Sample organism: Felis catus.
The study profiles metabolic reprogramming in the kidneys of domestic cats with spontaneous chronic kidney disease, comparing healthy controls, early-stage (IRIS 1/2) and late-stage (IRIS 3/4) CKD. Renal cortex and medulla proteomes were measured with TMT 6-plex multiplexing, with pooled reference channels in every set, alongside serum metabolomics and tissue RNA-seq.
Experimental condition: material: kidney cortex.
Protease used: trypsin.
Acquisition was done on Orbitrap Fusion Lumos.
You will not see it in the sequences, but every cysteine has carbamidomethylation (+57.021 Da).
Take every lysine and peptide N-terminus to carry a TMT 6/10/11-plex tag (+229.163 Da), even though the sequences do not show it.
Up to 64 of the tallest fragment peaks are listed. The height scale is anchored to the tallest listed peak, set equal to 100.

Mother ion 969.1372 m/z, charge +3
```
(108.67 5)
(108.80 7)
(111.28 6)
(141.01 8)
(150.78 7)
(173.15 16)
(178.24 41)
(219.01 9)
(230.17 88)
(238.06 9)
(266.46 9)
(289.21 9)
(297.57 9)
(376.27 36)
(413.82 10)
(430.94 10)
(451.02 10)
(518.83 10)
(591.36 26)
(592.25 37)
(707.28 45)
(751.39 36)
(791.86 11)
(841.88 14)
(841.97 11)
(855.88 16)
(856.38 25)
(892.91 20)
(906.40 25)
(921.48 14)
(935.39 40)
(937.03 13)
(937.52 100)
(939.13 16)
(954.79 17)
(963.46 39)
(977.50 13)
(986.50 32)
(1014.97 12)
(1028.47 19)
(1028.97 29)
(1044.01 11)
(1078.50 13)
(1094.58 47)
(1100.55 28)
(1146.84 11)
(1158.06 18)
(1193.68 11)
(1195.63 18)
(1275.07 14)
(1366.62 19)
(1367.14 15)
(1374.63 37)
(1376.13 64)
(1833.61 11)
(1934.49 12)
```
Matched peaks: 376.27 (y(1) +K), 591.36 (y(3) +SQ), 751.39 (y(4) +C), 1094.58 (y(7) +PFV), 1195.63 (y(8) +T), 921.48 (y(11)^2 +CKE), 592.25 (b(3) +SCD), 707.28 (b(4) +D), 935.39 (b(6) +ID), 855.88 (b(10)^2), 906.40 (b(11)^2 +T), 1028.47 (b(13)^2 +PF), 977.50 (y(12)-17^2), 289.21 (a(1)), 963.46 (p-17^3), 230.17 (whole tag), 856.38 (b(10)^2 13C), 1028.97 (b(13)^2 13C)
Likeliest peptide: SCDDIDECKETPFVCSQK (prob. 99%)
Error: -0.5 ppm
Bonds covered: 10 of 17
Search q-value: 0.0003
Measured neutral mass: 2904.390 Da